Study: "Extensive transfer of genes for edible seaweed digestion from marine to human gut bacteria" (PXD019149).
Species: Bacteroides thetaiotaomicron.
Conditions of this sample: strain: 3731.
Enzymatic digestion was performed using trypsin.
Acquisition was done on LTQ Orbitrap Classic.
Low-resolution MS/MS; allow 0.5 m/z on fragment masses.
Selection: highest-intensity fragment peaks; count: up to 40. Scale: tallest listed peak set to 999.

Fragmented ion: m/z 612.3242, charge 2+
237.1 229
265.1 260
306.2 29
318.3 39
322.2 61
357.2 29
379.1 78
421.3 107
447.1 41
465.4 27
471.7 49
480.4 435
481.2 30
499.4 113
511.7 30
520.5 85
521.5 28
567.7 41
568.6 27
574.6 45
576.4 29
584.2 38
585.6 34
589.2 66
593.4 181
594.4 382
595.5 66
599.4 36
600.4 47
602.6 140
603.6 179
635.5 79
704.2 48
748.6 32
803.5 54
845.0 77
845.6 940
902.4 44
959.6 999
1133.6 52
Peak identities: 322.2 [y2 +FR], 421.3 [y3 +V], 520.5 [y4 +V], 635.5 [y5 +D], 318.3 [y5++], 748.6 [y6 +L], 845.6 [y7 +P], 959.6 [y8 +N], 480.4 [y8++], 265.1 [b2 +TY], 379.1 [b3 +N], 589.2 [b5 +PL], 704.2 [b6 +D], 803.5 [b7 +V], 902.4 [b8 +V], 237.1 [a2], 603.6 [parent-H2O++], 521.5 [y4 isotope]
Proposed peptide: TYNPLDVVFR
Match confidence: very high
Chemical formula: C57H86N14O16
Explained intensity: 71%
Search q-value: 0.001
Residues whose order the peaks leave open: T1-Y2, F9-R10